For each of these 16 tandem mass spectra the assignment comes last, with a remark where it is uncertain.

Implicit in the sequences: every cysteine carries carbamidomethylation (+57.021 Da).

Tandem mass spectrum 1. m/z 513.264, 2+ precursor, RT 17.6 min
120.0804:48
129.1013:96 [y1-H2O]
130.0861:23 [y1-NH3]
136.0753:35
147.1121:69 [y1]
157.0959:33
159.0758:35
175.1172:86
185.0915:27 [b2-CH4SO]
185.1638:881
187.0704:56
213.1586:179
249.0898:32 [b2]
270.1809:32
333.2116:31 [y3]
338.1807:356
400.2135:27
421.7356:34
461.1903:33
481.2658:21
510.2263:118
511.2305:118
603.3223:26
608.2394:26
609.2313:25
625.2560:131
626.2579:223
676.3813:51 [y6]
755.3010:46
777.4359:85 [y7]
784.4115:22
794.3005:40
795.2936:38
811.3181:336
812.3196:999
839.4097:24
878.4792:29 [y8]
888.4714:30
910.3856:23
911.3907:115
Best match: M(+15.99)TTTLESVK
Confidence in the match: 90%
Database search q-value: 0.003
Taxon: Caenorhabditis elegans
Measured neutral mass: 1024.513 Da

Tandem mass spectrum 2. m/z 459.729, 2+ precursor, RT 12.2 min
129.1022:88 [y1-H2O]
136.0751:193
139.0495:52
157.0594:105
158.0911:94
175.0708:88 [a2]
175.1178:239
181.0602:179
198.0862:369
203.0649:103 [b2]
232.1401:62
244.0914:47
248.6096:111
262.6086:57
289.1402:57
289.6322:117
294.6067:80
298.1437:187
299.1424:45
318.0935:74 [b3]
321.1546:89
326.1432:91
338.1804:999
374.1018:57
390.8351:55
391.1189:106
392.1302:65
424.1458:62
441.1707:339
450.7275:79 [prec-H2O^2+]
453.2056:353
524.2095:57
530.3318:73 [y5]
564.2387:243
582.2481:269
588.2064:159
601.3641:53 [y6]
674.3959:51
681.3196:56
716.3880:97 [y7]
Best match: SDDAAALQK
Confidence in the match: 90%
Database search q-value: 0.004
Taxon: Caenorhabditis elegans
Measured neutral mass: 917.443 Da

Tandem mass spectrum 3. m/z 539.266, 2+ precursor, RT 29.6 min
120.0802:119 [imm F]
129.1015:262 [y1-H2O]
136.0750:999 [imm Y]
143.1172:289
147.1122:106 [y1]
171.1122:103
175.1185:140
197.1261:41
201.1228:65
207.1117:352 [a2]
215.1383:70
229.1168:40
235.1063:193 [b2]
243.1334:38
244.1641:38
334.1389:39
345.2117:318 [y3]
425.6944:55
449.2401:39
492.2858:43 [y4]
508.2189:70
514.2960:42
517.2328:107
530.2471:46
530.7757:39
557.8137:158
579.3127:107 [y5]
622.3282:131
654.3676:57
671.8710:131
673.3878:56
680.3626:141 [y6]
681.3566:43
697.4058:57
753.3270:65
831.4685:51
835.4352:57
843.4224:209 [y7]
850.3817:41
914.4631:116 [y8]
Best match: YAYTSFPTK
Confidence in the match: 99%
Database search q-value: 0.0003
Taxon: Caenorhabditis elegans
Measured neutral mass: 1076.517 Da

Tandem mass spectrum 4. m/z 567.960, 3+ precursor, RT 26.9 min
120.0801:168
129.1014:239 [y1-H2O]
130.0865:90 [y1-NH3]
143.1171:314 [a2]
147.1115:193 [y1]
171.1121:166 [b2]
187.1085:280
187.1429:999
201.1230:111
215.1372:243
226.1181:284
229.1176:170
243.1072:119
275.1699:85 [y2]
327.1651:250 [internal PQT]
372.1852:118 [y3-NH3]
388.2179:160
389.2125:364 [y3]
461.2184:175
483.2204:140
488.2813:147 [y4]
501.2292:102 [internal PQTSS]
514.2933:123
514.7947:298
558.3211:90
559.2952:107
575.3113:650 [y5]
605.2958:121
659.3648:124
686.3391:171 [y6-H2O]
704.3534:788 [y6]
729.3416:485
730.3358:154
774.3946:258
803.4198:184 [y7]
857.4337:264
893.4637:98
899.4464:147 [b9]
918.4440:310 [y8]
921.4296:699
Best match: VAPQTSSIDVESVNQK
Confidence in the match: 99%
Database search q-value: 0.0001
Taxon: Caenorhabditis elegans
Measured neutral mass: 1700.858 Da

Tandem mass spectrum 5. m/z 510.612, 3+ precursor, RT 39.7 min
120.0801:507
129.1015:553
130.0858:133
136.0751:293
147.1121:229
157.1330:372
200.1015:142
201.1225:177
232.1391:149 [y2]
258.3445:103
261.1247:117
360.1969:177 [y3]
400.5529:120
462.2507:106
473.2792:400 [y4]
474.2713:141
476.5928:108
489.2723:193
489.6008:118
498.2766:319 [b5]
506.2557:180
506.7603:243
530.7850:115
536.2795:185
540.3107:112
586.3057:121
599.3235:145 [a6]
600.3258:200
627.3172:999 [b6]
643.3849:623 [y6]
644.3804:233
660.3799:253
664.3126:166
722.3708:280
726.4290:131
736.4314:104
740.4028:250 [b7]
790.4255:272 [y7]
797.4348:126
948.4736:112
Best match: RGGNLEIM(+15.99)GLLQGR
Confidence in the match: 99%
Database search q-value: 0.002
Taxon: Caenorhabditis elegans
Measured neutral mass: 1528.814 Da

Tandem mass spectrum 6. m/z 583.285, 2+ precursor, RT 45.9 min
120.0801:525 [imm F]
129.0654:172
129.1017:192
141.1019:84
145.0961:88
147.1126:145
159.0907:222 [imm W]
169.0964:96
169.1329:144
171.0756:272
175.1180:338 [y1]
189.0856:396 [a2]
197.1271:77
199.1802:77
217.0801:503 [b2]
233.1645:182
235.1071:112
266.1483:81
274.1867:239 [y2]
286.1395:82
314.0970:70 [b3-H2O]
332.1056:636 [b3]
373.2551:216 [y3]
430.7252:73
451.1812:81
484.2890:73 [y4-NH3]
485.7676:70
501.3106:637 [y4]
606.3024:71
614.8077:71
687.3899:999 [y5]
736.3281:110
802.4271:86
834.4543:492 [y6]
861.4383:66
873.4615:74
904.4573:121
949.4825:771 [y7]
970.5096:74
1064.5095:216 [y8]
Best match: TDDFWQVVR
Confidence in the match: 99%
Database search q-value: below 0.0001
Taxon: Caenorhabditis elegans
Measured neutral mass: 1164.555 Da

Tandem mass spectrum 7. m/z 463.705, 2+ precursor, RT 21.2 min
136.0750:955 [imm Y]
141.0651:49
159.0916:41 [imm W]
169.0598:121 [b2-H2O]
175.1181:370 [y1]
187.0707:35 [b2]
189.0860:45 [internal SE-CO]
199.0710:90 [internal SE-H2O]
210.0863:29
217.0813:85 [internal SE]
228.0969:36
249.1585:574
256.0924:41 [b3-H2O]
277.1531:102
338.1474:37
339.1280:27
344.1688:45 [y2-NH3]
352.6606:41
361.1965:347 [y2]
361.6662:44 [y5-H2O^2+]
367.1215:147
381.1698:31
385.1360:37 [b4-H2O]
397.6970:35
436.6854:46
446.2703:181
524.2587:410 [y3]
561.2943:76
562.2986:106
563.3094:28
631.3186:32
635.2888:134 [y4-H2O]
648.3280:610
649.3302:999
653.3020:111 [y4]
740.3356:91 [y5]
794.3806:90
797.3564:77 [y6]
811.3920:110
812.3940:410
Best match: EGSEYWR
Confidence in the match: 99%
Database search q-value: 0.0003
Taxon: Caenorhabditis elegans
Measured neutral mass: 925.395 Da

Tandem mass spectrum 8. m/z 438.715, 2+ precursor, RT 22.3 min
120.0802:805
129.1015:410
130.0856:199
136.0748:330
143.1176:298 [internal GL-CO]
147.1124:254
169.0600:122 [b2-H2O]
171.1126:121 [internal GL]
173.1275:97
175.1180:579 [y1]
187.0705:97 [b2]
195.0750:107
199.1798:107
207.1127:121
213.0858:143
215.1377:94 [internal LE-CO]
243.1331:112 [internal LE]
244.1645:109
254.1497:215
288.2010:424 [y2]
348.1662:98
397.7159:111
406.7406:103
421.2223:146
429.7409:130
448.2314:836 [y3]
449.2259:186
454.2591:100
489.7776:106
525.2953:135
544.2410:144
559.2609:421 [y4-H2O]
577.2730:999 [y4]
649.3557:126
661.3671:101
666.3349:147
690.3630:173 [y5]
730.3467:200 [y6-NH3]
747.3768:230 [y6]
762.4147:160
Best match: EGLECIR
Confidence in the match: 99%
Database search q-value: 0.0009
Taxon: Caenorhabditis elegans
Measured neutral mass: 875.415 Da

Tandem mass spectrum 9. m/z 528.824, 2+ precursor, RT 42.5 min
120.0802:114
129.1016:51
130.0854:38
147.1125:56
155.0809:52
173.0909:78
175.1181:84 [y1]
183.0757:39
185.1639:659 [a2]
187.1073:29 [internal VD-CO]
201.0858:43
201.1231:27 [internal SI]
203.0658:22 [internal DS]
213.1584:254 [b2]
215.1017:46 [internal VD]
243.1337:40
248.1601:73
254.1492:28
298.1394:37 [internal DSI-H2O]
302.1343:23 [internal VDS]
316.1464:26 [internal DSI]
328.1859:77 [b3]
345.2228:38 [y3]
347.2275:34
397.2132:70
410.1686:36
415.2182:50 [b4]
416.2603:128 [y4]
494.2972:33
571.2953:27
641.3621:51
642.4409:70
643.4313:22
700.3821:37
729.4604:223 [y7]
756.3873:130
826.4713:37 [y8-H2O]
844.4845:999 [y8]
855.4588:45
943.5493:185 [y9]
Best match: IVDSIIAAVR
Confidence in the match: 99%
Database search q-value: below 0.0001
Taxon: Caenorhabditis elegans
Measured neutral mass: 1055.633 Da

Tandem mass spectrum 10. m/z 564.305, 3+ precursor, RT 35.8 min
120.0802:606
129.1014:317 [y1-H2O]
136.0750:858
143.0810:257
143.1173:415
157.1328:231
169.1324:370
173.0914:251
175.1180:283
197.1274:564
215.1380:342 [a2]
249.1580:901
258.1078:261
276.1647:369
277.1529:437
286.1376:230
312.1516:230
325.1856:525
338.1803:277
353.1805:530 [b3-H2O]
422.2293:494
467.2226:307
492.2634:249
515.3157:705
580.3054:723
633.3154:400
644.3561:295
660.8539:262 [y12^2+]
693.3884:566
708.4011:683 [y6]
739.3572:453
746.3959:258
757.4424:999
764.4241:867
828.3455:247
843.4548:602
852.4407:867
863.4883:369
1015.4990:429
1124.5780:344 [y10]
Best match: ELQPVDTSLPEHVVK
Confidence in the match: 60%
Measured neutral mass: 1689.893 Da

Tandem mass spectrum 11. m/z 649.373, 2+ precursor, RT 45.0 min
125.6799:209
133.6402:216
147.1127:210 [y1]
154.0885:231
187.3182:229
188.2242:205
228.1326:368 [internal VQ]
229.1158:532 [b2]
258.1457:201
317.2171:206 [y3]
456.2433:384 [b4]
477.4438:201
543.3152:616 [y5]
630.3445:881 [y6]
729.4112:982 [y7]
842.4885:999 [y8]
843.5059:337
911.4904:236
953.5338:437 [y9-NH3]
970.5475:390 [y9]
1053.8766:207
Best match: IDVQLVSPEGLK
Confidence in the match: 99%
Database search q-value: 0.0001
Taxon: Caenorhabditis elegans
Measured neutral mass: 1296.731 Da

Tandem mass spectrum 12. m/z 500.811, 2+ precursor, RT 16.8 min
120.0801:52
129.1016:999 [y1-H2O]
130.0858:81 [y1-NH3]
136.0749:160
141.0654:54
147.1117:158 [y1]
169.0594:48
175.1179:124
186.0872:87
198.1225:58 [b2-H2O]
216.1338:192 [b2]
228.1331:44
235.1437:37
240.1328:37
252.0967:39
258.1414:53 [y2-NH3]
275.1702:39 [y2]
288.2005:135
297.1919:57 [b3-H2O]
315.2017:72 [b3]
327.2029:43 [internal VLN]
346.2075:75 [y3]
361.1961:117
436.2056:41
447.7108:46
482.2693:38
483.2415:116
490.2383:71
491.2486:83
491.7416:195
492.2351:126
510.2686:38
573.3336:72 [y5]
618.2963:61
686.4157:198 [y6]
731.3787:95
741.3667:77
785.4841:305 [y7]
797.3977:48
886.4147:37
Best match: SKVLNIAQK
Confidence in the match: 99%
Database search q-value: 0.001
Taxon: Caenorhabditis elegans
Measured neutral mass: 999.607 Da

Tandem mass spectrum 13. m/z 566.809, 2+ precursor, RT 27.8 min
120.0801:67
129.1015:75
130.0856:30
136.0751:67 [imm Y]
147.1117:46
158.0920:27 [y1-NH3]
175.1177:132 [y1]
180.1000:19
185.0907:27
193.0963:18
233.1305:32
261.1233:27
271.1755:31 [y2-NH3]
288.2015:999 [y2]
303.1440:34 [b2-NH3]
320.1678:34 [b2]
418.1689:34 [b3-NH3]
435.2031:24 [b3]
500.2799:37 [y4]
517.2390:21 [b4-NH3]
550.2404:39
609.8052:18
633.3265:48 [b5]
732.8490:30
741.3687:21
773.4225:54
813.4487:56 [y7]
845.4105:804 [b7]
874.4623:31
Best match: YRDVVPDIR
Confidence in the match: 99%
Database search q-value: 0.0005
Taxon: Caenorhabditis elegans
Measured neutral mass: 1131.603 Da

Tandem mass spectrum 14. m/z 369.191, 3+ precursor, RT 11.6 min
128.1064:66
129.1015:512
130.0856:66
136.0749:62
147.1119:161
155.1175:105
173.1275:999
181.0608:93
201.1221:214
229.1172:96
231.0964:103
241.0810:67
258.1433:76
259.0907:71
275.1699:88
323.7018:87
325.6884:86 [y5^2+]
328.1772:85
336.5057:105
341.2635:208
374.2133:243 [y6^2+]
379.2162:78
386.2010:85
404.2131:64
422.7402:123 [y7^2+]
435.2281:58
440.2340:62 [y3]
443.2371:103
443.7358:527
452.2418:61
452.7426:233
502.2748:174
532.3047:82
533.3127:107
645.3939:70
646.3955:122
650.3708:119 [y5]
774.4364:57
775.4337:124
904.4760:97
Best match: NM(+15.99)PPPLQHR
Confidence in the match: 90%
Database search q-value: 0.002
Taxon: Caenorhabditis elegans
Measured neutral mass: 1104.551 Da

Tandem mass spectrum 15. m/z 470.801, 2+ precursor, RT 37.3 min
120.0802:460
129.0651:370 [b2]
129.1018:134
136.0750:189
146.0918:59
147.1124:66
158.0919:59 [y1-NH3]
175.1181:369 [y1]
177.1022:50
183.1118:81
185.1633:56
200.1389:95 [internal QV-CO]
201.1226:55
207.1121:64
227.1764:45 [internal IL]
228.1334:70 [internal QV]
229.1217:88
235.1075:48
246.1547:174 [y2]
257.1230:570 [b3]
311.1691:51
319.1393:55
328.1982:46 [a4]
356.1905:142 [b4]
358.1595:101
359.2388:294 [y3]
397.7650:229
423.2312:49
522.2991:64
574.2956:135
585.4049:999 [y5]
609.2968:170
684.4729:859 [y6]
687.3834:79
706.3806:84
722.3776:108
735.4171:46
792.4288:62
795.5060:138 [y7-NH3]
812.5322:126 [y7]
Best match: GAQVILLAR
Confidence in the match: 99%
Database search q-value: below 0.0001
Measured neutral mass: 939.587 Da

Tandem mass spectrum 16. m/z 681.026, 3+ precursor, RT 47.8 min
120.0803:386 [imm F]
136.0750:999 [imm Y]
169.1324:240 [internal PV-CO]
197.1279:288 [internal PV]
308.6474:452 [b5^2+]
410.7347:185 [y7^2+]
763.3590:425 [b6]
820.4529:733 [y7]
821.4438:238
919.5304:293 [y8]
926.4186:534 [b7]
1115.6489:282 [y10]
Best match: HHNINFYPVVPFTTINK
Confidence in the match: 90%
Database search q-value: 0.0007
Taxon: Caenorhabditis elegans
Measured neutral mass: 2040.056 Da

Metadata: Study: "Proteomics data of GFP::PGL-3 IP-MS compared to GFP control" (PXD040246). The sample comes from Caenorhabditis elegans. Experimental condition: material: embryos; treatment: heat stress (26 °C); extract: GFP-Trap immunoprecipitation. Digestion: trypsin. Recorded with HCD fragmentation (instrument: Orbitrap Exploris 480).